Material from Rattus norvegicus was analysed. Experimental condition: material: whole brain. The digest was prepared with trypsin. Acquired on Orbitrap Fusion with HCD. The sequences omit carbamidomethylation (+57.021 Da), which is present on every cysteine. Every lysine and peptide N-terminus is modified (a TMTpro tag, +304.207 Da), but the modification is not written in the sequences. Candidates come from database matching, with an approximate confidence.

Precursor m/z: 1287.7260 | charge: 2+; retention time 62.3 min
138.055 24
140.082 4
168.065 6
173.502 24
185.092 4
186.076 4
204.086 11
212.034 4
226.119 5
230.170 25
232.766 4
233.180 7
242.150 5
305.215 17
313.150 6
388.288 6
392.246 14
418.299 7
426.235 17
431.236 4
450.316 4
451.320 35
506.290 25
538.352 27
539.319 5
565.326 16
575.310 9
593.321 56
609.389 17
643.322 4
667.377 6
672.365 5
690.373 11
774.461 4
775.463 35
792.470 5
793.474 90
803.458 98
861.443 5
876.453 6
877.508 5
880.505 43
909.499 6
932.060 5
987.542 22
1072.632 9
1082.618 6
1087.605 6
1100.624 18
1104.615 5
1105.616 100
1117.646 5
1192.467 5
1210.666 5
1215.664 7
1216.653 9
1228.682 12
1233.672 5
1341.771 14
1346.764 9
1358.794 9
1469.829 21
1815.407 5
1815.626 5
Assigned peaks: {"451.320": "y1 +K", "538.352": "y2 +S", "609.389": "y3 +A", "793.474": "y5 +PS", "880.505": "y6 +S", "1105.616": "y8 +PQ", "1233.672": "y9 +Q", "1346.764": "y10 +L", "392.246": "b1 +S", "506.290": "b2 +N", "593.321": "b3 +S", "690.373": "b4 +P", "803.458": "b5 +L", "987.542": "b7 +PS", "1100.624": "b8 +I", "1228.682": "b9 +Q", "1341.771": "b10 +L", "1469.829": "b11 +Q", "775.463": "y5-18", "1087.605": "y8-18", "1215.664": "y9-18", "1216.653": "y9-17", "575.310": "b3-18", "672.365": "b4-18", "1082.618": "b8-18", "1210.666": "b9-18", "565.326": "a3", "1072.632": "a8", "185.092": "internal SP", "226.119": "internal QP", "242.150": "internal IQ", "313.150": "internal PQS", "426.235": "internal PSIQ", "539.319": "internal PSIQL", "667.377": "internal PSIQLQ", "305.215": "whole tag"}
Candidate peptides: {"SNSPLPSIQLQPQSPSASK": "99%"}
Modified residues: only the fixed ones
Formula: C100[13C]14H190N26[15N]4O36
Monoisotopic mass: 2573.4310 Da
Mass error: +2.5 ppm
Matched intensity: 79%
Bonds covered: 15 of 18
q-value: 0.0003
Neutral mass: 2573.437 Da
Order not fixed by the main ion series: P6-S7, P12-Q13, P15-S16